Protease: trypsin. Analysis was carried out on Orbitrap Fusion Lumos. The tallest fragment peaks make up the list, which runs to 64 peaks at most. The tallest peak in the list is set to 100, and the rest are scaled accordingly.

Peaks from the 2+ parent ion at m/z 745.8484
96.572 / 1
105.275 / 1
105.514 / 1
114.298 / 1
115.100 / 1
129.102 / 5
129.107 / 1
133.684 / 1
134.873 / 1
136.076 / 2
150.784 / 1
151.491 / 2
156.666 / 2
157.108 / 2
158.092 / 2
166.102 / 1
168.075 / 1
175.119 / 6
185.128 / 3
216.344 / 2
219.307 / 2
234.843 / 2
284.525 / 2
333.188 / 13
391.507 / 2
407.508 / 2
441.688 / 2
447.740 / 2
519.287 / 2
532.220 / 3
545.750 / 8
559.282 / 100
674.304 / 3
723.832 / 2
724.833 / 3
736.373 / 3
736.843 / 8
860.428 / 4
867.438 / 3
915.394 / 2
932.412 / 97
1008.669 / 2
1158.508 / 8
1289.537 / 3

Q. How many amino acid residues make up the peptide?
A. 13 residues.

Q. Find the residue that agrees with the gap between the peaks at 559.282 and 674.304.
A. For a gap of 115.022, the match is aspartate (D), with residue mass 115.027.

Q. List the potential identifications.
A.
1. IASEMREDPETGR (prob. 0.99)

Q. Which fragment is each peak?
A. {"157.11": "y1-H2O", "158.09": "y1-NH3", "175.12": "y1", "185.13": "b2", "333.19": "y3", "532.22": "int(MRED)", "545.75": "y9^2", "559.28": "y5", "674.30": "y6", "736.84": "precursor-H2O^2", "915.39": "b8-NH3", "932.41": "b8", "1158.51": "b10", "1289.54": "y11-NH3"}

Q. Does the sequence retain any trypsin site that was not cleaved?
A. No cut occurred after R6, so the count is 1.

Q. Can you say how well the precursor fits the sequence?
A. Against the calculated m/z of 745.8488, the error is -0.6 ppm.